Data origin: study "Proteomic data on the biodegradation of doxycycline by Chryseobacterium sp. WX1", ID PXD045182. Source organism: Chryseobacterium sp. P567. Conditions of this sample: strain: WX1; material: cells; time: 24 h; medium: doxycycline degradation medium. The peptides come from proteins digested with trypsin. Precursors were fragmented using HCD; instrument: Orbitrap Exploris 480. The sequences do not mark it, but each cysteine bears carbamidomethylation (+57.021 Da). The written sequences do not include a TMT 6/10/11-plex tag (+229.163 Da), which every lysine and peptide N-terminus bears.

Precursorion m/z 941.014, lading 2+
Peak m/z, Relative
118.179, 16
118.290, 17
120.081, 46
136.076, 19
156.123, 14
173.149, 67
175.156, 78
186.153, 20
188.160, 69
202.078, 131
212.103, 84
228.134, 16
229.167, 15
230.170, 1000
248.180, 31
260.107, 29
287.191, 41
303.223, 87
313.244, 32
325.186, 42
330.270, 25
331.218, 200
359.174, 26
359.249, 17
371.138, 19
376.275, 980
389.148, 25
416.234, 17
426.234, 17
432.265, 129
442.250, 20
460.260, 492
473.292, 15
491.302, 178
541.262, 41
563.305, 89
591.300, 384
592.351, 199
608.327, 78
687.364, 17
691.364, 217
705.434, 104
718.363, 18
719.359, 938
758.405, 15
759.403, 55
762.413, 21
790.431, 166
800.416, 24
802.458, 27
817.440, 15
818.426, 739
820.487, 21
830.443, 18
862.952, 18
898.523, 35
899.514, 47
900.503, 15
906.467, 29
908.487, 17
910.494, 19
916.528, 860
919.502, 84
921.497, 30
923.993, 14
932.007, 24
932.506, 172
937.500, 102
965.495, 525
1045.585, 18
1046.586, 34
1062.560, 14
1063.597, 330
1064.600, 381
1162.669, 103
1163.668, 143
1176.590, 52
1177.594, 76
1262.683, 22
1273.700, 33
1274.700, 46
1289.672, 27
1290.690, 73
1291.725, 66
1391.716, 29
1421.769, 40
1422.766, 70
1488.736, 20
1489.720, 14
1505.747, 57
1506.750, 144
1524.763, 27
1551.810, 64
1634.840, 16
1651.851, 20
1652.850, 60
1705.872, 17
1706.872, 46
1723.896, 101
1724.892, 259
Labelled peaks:
376.275 y1 +K
491.302 y2 +D
592.351 y3 +T
705.434 y4 +L
916.528 y6 +PN
1063.597 y7 +F
1162.669 y8 +V
1421.769 y10 +MQ
331.218 b1 +T
460.260 b2 +E
591.300 b3 +M
719.359 b4 +Q
818.426 b5 +V
965.495 b6 +F
1176.590 b8 +PN
1289.672 b9 +L
1505.747 b11 +TD
359.249 y1-NH3
473.292 y2-H2O
802.458 y5-NH3
898.523 y6-H2O
1045.585 y7-H2O
1273.700 y9-NH3
442.250 b2-H2O
800.416 b5-H2O
303.223 a1
432.265 a2
563.305 a3
691.364 a4
790.431 a5
937.500 a6
932.007 parent-H2O(2+)
932.506 parent-NH3(2+)
212.103 PN internal
228.134 QV internal
260.107 MQ internal
325.186 PNL internal
359.174 MQV internal
371.138 EMQ-H2O internal
389.148 EMQ internal
426.234 PNLT internal
541.262 PNLTD internal
120.081 imm F
230.170 intact tag
1064.600 y7+i
1163.668 y8+i
1274.700 y9-NH3+i
Interpretation: TEMQVFPNLTDK
P(correct): 99%
Molecular formula: C78[13C]8H139N17[15N]2O25S; Monoisotopic mass: 1880.0119 Da; Explained intensity: 80%; Backbone bonds with an ion: 10 of 11; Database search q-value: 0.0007; Order not fixed by the main ion series: P7-N8